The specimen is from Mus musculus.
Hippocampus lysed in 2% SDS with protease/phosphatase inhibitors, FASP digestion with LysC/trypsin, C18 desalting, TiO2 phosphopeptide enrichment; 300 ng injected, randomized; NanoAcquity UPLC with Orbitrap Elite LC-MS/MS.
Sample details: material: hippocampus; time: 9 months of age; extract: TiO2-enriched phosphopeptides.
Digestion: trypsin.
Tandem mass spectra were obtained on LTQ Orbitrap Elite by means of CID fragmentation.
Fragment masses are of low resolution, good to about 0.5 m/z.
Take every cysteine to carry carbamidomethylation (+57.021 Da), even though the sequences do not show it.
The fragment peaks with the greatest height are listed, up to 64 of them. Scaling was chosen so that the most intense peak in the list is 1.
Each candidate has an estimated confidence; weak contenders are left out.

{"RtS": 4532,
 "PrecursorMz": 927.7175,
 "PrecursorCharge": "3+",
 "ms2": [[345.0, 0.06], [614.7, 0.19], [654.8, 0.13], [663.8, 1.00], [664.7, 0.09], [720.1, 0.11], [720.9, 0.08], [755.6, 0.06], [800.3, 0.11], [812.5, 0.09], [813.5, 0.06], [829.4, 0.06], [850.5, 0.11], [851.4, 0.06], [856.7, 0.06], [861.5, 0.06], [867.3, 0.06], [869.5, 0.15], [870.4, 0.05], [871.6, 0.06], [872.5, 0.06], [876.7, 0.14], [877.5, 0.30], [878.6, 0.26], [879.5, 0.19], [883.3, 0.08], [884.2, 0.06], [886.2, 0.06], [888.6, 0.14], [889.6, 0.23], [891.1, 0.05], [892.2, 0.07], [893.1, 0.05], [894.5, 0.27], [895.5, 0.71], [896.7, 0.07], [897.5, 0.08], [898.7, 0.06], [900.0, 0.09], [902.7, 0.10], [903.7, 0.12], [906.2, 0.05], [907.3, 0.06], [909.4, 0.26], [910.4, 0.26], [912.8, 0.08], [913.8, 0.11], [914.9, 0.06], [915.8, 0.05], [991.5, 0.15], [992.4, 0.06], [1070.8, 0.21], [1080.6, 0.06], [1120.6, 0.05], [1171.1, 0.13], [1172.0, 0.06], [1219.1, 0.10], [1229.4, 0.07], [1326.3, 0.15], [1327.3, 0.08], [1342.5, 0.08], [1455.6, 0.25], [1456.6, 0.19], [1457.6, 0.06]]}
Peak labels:
345.0  y(3)
1229.4  y(10)
1326.3  y(11)
663.8  y(11)++
720.1  y(12)++
755.6  y(13)++
877.5  y(15)++
991.5  y(17)++
1120.6  y(19)++
1171.1  y(20)++
800.3  b(7)
1342.5  b(12)
1455.6  b(13)
614.7  y(11)-H3PO4++
895.5  parent-H3PO4+++
1327.3  y(11) isotope
1456.6  b(13) isotope
Candidate: VDIITEEMPENALPS[Phospho]DEDDKDPND
Confidence: strong
Modifications: phosphorylation on S15
Formula: C111H174N27O52PS
Calculated monoisotopic mass: 2780.1259 Da
Cleavages seen: 9 of 23
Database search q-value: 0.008
Protein: AP-3 complex subunit delta-1 (Ap3d1, O54774)
Location: 770-793
Protein's organism: Mus musculus
Neutral mass: 2780.131 Da
Stretches of unproven order: V1-I4, M8-P9, E10-N11, S15-D21, P22-D24